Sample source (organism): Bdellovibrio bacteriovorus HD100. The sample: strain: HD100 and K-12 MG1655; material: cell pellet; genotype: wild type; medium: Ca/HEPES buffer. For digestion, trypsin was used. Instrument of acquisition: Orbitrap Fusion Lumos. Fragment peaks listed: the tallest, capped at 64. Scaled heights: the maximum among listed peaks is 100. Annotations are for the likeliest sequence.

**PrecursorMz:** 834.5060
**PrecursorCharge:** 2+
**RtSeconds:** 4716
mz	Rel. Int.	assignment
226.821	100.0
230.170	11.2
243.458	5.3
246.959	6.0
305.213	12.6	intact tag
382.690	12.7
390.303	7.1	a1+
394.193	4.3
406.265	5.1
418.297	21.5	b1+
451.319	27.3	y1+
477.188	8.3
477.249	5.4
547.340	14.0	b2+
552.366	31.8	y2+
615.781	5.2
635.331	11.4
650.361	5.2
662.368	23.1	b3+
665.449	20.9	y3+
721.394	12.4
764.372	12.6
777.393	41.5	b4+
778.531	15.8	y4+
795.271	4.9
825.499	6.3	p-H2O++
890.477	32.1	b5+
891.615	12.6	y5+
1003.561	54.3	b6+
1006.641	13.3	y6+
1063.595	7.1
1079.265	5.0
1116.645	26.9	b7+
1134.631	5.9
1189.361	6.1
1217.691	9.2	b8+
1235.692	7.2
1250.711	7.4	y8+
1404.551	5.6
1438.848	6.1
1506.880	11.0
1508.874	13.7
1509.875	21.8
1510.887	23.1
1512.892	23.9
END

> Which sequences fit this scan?
(+304.21)-LEDDILITK(+304.21) 0.99

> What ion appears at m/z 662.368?
The m/z 662.368 peak is b3+, meaning the first 3 residues (LED), charge 1+.

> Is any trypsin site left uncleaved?
The peptide contains none.

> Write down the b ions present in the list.
b1, b2, b3, b4, b5, b6, b7 and b8.